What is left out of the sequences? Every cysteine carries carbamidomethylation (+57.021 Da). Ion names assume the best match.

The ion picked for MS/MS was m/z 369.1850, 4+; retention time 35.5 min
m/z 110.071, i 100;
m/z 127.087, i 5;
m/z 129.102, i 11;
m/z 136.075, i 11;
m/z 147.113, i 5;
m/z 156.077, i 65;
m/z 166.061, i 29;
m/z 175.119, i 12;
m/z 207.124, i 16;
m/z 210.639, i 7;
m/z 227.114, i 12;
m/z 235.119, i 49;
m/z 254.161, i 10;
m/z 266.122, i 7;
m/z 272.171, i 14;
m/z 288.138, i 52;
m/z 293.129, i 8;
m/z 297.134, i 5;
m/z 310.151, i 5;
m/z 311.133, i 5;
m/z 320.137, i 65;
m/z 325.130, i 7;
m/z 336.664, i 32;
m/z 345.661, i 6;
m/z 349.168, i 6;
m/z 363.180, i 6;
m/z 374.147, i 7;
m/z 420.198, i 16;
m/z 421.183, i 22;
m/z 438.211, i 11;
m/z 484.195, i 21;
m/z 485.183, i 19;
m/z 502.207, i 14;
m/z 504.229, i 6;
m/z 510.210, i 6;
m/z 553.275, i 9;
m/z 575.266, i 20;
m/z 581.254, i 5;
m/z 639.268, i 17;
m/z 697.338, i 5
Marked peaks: 175.12 y1+, 272.17 y2+, 697.34 y7+, 349.17 y7++, 254.16 b2+, 581.25 int(PPEEAG), 110.07 imm. H
Interpretation: PRPPEEAGSGSHPR
Match probability: 65%
Neutral mass: 1472.711 Da

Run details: Source organism: Mus musculus. Proteolytic enzyme: trypsin. These are HCD spectra acquired on Orbitrap Exploris 480.